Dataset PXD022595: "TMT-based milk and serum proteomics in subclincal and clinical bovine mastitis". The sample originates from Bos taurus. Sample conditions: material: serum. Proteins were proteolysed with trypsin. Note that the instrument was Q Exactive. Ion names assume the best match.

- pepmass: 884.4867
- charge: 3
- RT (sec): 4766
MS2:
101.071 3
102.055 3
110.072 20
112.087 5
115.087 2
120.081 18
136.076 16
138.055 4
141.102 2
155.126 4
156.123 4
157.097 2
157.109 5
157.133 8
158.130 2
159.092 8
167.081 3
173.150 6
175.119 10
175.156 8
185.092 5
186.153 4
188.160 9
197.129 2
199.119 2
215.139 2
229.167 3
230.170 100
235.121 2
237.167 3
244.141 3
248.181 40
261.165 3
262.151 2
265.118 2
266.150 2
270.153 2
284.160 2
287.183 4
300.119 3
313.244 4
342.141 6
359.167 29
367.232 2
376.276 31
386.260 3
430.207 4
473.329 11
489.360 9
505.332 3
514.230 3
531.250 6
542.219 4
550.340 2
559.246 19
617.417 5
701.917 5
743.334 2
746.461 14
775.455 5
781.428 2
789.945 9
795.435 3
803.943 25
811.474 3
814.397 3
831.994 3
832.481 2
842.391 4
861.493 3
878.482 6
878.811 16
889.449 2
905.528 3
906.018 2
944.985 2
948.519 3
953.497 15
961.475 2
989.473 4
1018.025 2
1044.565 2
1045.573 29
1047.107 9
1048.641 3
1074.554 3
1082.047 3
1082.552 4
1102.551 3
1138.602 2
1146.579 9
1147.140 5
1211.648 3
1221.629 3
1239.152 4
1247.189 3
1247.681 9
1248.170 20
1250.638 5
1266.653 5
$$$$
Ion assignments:
- y1, 376.276
- y2, 489.360
- y3, 617.417
- y4, 746.461
- y5, 861.493
- y6, 948.519
- y7, 1045.573
- y8^2, 701.917
- y9^2, 775.455
- y10^2, 831.994
- y11^2, 905.528
- y14^2, 1047.107
- y16^2, 1147.140
- y18^2, 1248.170
- b2, 244.141
- b3, 359.167
- b4, 430.207
- b5, 559.246
- b7, 743.334
- b8, 842.391
- b9, 989.473
- b10, 1102.551
- b12^2, 803.943
- b15^2, 953.497
- b16^2, 1018.025
- b17^2, 1082.047
- b18^2, 1138.602
- b3-NH3, 342.141
- b5-NH3, 542.219
- b12-NH3^2, 795.435
- b15-NH3^2, 944.985
- a5, 531.250
- a9, 961.475
- a10, 1074.554
- precursor-H2O^3, 878.482
- precursor-NH3^3, 878.811
- int PS-CO, 157.097
- int PS-H2O, 167.081
- int PS, 185.092
- int PSV-H2O, 266.150
- int PSV, 284.160
- int PSD, 300.119
- int FK(tmt), 505.332
- immonium Q, 101.071
- immonium E, 102.055
- immonium R-NH3, 112.087
- immonium F, 120.081
- whole tag, 230.170
- b17^2 isotope, 1082.552
Match: RSDAEPSVFLFK(tmt)PSDEQLK(tmt) - near certain, 99%
Calculated monoisotopic mass: 2650.4372 Da
Precursor mass error: +0.4 ppm
Intensity explained: 63%
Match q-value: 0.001
Species: Bos taurus
Measured neutral mass: 2650.438 Da
Order not fixed by the main ion series: P6-S7